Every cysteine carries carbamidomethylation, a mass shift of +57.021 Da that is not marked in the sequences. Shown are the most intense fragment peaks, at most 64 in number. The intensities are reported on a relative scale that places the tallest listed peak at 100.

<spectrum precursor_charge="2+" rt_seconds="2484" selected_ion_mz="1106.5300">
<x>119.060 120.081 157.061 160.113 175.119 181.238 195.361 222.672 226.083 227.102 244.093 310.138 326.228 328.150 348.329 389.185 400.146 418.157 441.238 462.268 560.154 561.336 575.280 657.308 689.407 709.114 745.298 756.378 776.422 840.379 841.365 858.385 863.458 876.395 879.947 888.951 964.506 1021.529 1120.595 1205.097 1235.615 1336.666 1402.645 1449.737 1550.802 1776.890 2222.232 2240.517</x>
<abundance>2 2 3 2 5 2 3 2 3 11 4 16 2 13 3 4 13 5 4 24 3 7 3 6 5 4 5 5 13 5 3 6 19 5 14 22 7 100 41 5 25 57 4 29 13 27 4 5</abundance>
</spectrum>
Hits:
- SSSSSPETLTDVGTSSQVSSLR 99%
Mods: none; Chemical formula: C88H150N26O40; Error: -2.2 ppm; Bonds covered: 13 of 21; Source protein: Protein FAM221A (FAM221A, A4D161); Location: 238-259; Organism: Homo sapiens; Measured neutral mass: 2211.045 Da; Order taken from the database: P6-E7, S16-Q17, S19-L21
Matched peaks: 1021.529 [y10], 1336.666 [y13], 1120.595 [y11], 1449.737 [y14], 1776.890 [y17], 1235.615 [y12], 462.268 [y4], 888.951 [y17++], 863.458 [y8], 310.138 [internal PET-H2O], 879.947 [y17-H2O++], 328.150 [internal PET], 776.422 [y7], 1550.802 [y15], 227.102 [internal PE], 561.336 [y5], 964.506 [y9], 657.308 [internal PETLTD], 858.385 [b9-H2O], 745.298 [b8-H2O], 418.157 [b5-H2O], 876.395 [b9], 175.119 [y1], 244.093 [b3-H2O], 157.061 [b2-H2O]

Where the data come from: Derived from Homo sapiens. MS2 fragmentation method: HCD.